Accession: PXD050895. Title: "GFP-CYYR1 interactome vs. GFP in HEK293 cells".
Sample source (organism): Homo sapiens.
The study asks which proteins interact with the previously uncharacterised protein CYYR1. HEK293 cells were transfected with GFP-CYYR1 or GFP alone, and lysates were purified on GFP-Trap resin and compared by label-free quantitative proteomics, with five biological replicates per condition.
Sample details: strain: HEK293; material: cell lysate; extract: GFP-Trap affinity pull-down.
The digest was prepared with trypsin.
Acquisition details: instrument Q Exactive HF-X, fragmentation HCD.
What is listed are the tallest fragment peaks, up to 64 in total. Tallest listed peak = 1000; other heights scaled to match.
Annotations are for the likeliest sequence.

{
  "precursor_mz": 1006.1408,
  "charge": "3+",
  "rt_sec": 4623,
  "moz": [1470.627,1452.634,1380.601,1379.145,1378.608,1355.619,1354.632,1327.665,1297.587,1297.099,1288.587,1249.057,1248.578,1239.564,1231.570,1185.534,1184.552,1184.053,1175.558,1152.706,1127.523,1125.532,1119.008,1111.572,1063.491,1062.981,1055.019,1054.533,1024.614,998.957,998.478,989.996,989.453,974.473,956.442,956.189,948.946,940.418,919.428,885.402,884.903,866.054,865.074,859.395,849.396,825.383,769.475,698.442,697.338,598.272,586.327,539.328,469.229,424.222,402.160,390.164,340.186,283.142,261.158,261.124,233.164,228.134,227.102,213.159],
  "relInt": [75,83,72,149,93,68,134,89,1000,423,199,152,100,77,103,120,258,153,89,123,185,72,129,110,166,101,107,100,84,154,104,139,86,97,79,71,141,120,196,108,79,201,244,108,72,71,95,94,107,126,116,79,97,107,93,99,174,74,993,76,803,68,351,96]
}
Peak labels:
| m/z | ion |
|---|---|
| 227.102 | int PE |
| 228.134 | int VQ |
| 233.164 | a2 |
| 261.124 | int YP |
| 261.158 | b2 |
| 340.186 | int PEI |
| 390.164 | int YPE |
| 424.222 | b3 |
| 469.229 | int PEIE |
| 598.272 | int PEIEE |
| 697.338 | int PEIEEV |
| 849.396 | y17++ |
| 865.074 | y25+++ |
| 884.903 | y18++ |
| 885.402 | y18++ 13C |
| 919.428 | y26+++ |
| 940.418 | y19-NH3++ |
| 948.946 | y19++ |
| 989.453 | y20-H2O++ |
| 998.478 | y20++ |
| 1062.981 | y21++ |
| 1063.491 | y21++ 13C |
| 1119.008 | y22-NH3++ |
| 1125.532 | b20++ |
| 1127.523 | y22++ |
| 1175.558 | y23-NH3++ |
| 1184.053 | y23++ |
| 1184.552 | y23++ 13C |
| 1231.570 | b10-NH3 |
| 1239.564 | y24-H2O++ |
| 1248.578 | y24++ |
| 1288.587 | y25-NH3++ |
| 1297.099 | y25++ |
| 1354.632 | y14 |
| 1452.634 | y15-NH3 |
Rank 1: IFYPEIEEVQALDDTERGSGGFGSTGKN
Confidence: 90%
Could also be: none found
PTMs: none; Mass error: -3.0 ppm; Explained intensity: 62%; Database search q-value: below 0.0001; From protein: Deoxyuridine 5'-triphosphate nucleotidohydrolase, mitochondrial (DUT, P33316); Location: 225-252; Protein's organism: Homo sapiens